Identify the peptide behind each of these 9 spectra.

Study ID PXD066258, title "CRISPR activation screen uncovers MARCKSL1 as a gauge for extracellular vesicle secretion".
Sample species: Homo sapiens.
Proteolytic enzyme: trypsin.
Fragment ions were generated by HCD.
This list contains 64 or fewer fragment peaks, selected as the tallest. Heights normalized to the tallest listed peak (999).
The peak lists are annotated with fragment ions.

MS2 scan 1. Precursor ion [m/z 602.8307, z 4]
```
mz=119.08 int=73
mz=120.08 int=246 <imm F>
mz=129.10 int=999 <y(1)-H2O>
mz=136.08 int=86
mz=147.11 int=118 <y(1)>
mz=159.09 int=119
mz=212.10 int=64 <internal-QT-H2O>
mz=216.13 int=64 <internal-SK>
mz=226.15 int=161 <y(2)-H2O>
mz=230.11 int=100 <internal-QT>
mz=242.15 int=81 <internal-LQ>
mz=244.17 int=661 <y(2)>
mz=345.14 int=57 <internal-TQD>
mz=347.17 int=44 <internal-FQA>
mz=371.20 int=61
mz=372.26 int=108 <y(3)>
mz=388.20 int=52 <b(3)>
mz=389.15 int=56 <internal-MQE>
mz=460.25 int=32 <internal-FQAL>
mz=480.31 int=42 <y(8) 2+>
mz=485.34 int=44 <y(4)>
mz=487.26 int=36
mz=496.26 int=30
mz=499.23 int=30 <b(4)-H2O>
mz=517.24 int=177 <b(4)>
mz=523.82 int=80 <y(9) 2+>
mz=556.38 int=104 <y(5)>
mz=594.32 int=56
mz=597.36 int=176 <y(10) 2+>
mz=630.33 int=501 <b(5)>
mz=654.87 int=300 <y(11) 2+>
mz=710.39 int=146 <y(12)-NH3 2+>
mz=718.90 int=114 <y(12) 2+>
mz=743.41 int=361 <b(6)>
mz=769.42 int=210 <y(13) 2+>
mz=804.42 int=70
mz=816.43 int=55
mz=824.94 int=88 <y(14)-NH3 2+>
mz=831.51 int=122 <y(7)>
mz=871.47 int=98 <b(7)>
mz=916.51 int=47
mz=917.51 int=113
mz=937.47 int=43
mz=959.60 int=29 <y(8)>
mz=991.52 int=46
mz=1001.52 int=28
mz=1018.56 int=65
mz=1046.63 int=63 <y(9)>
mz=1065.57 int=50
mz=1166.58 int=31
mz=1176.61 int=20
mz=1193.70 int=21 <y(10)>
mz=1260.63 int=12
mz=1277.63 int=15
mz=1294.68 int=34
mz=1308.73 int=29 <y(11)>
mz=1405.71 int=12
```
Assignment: KMQELLQTQDFSKFQALKPK
Estimated probability: 0.99
Mods: none

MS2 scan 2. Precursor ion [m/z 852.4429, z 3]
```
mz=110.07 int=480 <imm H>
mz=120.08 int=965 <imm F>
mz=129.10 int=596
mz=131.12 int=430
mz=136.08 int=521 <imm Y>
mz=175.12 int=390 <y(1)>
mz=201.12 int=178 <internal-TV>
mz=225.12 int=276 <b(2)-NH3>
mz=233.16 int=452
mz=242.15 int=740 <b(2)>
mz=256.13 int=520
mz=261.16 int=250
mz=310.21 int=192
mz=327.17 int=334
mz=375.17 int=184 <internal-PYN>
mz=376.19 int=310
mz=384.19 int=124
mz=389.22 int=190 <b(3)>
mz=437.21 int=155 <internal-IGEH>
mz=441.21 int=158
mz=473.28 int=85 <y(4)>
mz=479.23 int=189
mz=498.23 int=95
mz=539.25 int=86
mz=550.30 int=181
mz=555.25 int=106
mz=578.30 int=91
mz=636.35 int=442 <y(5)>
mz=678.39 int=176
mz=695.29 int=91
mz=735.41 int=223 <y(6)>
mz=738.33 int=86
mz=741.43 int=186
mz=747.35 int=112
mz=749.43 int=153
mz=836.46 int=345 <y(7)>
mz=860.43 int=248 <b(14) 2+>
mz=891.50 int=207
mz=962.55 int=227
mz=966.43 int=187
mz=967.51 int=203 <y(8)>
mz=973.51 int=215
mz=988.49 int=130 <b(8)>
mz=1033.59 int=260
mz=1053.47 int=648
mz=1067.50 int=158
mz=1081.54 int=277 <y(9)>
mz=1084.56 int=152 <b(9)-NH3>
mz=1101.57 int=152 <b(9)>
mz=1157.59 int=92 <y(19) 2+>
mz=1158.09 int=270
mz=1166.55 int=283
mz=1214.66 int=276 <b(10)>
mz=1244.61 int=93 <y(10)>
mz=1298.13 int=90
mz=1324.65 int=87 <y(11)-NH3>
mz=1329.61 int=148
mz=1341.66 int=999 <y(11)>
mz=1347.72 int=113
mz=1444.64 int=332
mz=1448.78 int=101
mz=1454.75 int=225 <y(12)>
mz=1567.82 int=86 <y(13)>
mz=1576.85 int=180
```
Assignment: LQFYIGEHLLPYNMTVYQAVR
Estimated probability: 0.99
Mods: none

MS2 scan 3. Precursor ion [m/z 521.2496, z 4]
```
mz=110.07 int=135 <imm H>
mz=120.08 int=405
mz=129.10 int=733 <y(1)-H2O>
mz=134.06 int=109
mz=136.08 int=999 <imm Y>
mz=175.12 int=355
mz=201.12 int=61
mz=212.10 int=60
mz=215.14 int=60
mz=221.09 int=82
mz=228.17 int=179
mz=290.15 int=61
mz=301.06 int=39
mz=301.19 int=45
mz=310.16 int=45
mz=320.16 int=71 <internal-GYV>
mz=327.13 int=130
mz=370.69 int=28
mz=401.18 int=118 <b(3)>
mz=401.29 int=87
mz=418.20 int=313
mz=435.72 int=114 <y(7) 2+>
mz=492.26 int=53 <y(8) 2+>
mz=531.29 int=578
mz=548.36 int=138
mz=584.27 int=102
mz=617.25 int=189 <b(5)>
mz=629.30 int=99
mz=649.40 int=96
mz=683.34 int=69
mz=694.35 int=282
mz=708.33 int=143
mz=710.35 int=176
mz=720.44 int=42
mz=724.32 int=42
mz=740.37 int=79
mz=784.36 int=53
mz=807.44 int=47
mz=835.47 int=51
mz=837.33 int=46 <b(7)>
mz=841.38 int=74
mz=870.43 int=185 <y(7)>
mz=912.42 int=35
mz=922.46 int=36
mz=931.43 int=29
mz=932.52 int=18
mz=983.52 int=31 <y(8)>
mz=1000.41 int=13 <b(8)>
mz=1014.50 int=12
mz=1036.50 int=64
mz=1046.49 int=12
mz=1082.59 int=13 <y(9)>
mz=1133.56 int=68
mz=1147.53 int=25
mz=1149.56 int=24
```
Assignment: REDESYGYVLPNHMMLK
Estimated probability: 0.90
Mods: none

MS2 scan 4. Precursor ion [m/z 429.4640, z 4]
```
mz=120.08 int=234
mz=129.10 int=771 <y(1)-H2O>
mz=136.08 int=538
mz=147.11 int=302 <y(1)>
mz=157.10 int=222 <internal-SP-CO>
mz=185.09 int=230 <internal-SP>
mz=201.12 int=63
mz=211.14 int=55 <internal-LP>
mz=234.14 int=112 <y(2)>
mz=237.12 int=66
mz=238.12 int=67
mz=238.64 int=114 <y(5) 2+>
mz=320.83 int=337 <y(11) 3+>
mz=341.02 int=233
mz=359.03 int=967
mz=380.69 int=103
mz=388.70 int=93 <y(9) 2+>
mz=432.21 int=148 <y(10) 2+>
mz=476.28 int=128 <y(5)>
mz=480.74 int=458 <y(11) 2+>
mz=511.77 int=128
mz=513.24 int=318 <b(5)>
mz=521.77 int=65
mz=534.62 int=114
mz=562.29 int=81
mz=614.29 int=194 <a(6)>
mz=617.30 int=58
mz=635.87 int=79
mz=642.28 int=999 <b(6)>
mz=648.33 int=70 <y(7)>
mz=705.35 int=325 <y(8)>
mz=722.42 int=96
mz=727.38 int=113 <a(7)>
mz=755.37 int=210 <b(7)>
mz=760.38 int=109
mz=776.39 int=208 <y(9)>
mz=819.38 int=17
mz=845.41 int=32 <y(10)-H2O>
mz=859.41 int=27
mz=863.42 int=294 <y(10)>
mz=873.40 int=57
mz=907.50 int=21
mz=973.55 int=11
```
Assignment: GRSPDELPSAGGDGGKSK
Estimated probability: 0.99
Mods: none

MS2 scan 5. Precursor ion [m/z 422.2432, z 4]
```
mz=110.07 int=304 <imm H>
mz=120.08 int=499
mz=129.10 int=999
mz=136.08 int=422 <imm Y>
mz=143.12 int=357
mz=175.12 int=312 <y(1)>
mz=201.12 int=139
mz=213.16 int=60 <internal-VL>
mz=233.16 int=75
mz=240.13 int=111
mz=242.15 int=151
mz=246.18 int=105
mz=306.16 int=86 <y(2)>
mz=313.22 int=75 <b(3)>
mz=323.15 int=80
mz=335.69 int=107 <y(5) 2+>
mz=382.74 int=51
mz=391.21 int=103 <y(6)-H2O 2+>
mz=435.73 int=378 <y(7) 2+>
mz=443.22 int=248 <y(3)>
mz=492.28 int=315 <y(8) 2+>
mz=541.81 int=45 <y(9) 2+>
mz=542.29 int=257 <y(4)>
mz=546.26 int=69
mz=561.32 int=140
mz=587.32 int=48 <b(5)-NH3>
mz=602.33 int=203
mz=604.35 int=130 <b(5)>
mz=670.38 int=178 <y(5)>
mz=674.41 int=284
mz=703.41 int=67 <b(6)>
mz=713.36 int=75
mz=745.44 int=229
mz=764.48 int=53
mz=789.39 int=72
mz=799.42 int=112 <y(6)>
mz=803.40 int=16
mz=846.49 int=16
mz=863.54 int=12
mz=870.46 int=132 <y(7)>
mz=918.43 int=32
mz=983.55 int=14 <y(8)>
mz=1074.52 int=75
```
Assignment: KLAYQVLAEKVHMR
Estimated probability: 0.99
Mods: none

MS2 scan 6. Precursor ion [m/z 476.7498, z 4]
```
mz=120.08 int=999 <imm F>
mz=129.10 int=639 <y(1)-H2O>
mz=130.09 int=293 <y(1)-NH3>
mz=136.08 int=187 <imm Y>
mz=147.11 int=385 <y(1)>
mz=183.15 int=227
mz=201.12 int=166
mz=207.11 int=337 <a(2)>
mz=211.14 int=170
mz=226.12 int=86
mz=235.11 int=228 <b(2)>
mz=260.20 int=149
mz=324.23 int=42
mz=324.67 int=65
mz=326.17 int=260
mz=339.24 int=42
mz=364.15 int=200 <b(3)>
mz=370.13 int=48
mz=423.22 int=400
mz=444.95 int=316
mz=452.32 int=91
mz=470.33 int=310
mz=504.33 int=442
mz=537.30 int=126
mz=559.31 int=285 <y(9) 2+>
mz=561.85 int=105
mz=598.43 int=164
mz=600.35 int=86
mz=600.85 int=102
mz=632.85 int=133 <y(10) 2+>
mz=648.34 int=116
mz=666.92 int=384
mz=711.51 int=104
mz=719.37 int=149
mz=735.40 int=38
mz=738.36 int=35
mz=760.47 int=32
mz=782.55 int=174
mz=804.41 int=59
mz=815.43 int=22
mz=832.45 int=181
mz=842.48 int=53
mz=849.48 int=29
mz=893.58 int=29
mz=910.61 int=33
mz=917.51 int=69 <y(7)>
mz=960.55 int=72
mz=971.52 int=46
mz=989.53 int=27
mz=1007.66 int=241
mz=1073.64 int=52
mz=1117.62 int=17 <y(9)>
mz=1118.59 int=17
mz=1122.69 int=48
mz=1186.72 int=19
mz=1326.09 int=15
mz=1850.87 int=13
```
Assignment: SFEYLFSLIDREKEK
Estimated probability: 0.99
Mods: none

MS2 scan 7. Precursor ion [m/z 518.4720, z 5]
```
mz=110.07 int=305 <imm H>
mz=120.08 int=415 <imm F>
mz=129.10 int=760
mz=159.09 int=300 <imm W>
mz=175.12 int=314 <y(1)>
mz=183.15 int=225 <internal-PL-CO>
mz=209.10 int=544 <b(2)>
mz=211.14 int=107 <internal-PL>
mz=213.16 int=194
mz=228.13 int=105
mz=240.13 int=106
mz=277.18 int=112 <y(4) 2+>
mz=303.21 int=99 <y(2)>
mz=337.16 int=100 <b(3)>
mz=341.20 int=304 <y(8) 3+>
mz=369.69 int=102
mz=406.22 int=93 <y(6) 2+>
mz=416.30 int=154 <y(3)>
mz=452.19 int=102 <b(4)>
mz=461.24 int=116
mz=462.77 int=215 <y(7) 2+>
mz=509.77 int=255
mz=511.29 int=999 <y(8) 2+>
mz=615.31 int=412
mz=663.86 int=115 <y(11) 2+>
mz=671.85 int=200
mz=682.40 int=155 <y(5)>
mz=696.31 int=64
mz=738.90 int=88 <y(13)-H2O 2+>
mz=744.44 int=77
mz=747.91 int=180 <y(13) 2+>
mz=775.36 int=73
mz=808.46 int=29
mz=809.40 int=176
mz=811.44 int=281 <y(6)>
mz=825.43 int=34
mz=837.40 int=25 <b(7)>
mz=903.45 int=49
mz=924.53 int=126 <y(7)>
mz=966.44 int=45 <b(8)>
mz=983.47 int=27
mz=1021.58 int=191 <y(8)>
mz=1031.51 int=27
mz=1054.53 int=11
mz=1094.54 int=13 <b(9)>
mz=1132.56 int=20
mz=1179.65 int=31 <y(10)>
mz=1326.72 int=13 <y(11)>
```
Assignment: AHQDKWAEKPAFGTPLEEHLKR
Estimated probability: 0.99
Mods: none

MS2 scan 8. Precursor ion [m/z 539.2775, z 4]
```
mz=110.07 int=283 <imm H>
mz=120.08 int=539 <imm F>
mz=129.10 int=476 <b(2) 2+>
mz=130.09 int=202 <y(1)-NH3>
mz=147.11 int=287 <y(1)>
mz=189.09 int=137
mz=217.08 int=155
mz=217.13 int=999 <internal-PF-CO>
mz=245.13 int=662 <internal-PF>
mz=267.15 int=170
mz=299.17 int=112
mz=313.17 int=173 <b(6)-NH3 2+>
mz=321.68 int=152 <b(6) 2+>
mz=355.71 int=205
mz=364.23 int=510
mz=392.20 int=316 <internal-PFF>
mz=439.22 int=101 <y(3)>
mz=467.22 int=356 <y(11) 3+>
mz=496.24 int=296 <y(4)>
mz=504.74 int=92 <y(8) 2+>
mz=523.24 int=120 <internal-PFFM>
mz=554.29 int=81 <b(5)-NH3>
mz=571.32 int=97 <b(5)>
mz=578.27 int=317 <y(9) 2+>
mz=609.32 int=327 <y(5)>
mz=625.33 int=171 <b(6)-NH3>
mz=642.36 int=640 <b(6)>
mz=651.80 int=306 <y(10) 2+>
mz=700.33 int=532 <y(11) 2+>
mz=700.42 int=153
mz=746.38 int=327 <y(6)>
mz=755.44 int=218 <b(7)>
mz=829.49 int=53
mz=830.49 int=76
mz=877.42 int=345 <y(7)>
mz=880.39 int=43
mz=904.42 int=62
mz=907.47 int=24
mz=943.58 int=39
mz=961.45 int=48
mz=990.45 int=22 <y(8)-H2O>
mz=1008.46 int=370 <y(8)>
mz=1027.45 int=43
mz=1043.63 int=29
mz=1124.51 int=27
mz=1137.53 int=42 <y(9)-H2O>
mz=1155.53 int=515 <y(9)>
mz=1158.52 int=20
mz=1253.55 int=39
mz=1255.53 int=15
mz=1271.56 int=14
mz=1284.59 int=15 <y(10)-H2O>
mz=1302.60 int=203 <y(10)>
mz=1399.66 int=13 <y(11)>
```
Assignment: KKAQDALPFFMMHLGYEK
Estimated probability: 0.99
Mods: none

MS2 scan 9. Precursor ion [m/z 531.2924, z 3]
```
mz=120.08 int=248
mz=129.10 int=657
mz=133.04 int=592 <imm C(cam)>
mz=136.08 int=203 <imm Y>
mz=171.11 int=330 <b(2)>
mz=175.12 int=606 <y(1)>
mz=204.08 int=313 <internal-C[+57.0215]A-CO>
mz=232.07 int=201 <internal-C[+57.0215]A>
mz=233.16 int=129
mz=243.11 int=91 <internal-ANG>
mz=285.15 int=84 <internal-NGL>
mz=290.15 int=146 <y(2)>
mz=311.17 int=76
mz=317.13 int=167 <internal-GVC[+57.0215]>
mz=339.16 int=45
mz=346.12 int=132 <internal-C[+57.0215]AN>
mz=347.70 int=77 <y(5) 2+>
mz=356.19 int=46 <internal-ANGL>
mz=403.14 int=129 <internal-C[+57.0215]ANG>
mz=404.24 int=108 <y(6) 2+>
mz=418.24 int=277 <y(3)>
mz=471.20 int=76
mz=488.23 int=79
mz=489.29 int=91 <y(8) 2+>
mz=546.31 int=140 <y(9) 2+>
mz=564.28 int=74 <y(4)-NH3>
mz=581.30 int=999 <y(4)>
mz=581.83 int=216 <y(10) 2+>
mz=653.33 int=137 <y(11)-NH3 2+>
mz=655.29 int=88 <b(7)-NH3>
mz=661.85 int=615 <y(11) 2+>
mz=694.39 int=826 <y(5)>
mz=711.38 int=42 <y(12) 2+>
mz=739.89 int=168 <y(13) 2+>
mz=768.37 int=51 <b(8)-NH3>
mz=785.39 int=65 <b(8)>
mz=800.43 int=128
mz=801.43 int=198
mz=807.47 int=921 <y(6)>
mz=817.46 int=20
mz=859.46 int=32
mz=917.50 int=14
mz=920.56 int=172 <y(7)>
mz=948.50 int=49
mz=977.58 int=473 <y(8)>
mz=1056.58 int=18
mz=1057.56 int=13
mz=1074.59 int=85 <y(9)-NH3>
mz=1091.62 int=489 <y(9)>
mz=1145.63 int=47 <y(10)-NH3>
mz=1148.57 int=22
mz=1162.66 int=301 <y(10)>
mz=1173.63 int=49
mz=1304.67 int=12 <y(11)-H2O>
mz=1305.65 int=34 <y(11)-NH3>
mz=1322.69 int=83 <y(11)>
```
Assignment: LGVC[+57.0215]ANGLLIYKDR
Estimated probability: 0.99
Mods: carbamidomethylation on C4